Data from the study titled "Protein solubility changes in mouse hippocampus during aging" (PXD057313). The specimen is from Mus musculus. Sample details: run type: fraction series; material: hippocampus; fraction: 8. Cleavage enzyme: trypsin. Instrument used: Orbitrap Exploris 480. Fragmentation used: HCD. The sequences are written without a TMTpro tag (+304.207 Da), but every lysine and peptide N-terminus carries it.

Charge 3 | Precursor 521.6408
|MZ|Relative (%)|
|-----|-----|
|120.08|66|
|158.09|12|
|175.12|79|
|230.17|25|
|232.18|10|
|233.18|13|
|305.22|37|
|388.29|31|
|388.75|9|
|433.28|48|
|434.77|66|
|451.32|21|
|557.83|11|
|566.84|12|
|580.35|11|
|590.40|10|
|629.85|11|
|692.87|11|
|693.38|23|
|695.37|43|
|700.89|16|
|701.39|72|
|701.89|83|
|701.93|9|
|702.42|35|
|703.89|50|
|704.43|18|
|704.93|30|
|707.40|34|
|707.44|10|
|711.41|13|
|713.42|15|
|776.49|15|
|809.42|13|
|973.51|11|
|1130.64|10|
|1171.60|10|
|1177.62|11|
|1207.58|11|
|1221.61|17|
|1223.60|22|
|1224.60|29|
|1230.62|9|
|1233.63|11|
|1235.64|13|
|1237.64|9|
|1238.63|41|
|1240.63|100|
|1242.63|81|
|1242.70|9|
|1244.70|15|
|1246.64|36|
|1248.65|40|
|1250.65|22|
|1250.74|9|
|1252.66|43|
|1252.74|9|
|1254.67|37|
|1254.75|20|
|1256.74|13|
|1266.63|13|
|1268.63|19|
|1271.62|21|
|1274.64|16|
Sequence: QFDNFKR
Reliability: 98%
Chemical formula: C59[13C]14H113N15[15N]4O18; Theoretical neutral mass: 1561.8862 Da; Precursor mass error: +9.2 ppm; Share of listed intensity explained: 24%; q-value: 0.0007; Protein: Acidic fibroblast growth factor intracellular-binding protein (Fibp, Q9JI19); Organism: Mus musculus; Precursor neutral mass: 1561.901 Da; Residues whose order the peaks leave open: F5-K6
Annotation: 120.08 imm F | 158.09 y(1)-NH3 | 175.12 y(1) | 305.22 whole tag | 433.28 b(1) | 434.77 y(4)(2+) | 580.35 b(2) | 590.40 y(2)-NH3 | 695.37 b(3) | 809.42 b(4) | 1130.64 y(6)